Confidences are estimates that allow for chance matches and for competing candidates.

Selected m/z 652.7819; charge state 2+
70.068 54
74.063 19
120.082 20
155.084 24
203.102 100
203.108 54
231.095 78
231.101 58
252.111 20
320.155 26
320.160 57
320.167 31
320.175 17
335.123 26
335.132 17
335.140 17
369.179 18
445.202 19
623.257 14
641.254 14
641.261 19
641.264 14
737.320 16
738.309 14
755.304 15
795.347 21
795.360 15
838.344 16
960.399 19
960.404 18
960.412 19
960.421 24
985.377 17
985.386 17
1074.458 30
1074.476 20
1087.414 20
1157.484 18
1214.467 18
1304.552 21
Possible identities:
1. TENPYHNEPGF (prob. 0.90)
Calculated monoisotopic mass: 1303.5469 Da; Mass error: +1.8 ppm; Explained intensity: 41%; Cleavages seen: 3 of 10; Species: Homo sapiens; Observed mass: 1303.549 Da; Stretches of unproven order: T1-E2, P4-E8, P9-F11
Peak identities:
70.068 54 immonium P
74.063 19 none
120.082 20 immonium F
155.084 24 none
203.102 100 a2
203.108 54 none
231.095 78 b2
231.101 58 none
252.111 20 none
320.155 26 none
320.160 57 y3
320.167 31 none
320.175 17 none
335.123 26 none
335.132 17 none
335.140 17 none
369.179 18 none
445.202 19 none
623.257 14 none
641.254 14 none
641.261 19 none
641.264 14 int(PYHNE)
737.320 16 none
738.309 14 none
755.304 15 none
795.347 21 none
795.360 15 none
838.344 16 b7-H2O
960.399 19 none
960.404 18 none
960.412 19 none
960.421 24 y8
985.377 17 none
985.386 17 b8
1074.458 30 y9
1074.476 20 none
1087.414 20 none
1157.484 18 none
1214.467 18 none
1304.552 21 p

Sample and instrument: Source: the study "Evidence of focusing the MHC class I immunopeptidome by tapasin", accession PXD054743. The biological source of the sample is Homo sapiens. The study asks whether the peptide-editing chaperone tapasin focuses the MHC class I peptide repertoire toward high-affinity ligands. MHC class I peptides were eluted from 721.220 cells engineered to express tapasin and one of three closely related allomorphs: HLA-B*44:02 (tapasin dependent), HLA-B*44:05 (tapasin independent) or HLA-B*44:05 W147A (tapasin dependent). The peptides of each line were fractionated into pools and analysed by mass spectrometry. Note that the peptides were measured with no protease digestion. Source instrument: TripleTOF 5600.